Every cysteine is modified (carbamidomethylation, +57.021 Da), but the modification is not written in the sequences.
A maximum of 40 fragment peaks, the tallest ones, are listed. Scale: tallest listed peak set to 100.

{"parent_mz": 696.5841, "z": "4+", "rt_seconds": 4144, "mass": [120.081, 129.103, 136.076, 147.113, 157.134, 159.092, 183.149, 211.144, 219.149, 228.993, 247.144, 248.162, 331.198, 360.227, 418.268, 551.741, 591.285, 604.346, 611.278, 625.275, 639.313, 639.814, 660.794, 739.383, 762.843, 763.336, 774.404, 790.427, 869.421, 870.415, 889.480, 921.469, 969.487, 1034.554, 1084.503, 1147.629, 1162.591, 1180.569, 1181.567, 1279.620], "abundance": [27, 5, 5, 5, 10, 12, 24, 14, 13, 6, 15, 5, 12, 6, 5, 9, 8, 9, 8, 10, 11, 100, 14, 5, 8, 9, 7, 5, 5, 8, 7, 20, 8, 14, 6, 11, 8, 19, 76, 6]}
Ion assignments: y1 (147.113); y2 (248.162); y4 (418.268); y5 (604.346); y6 (790.427); y10 (1162.591); b9^2+ (551.741); b10^2+ (625.275); b11^2+ (660.794); b13^2+ (762.843); y1-H2O (129.103); a2 (157.134); immonium F (120.081); immonium Y (136.076); immonium W (159.092)
Best hit: ALMFSHHDYFAFGPPSSTWWGITK - probable, 90%
PTMs: none
Formula: C134H179N31O33S
Error: +2.5 ppm
Another precursor seems to contribute: FVILFSLNESPK, charge 2, m/z 697.39; its peaks: b2 (247.144); y3 (331.198); b3 (360.227); y7 (774.404); y8 (921.469); y9 (1034.554)

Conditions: Recorded for this sample: organism: Metallosphaera javensis; material: whole cells; treatment: none (host monoculture). The peptides come from proteins digested with trypsin. Data were collected with HCD fragmentation on Orbitrap Exploris 480.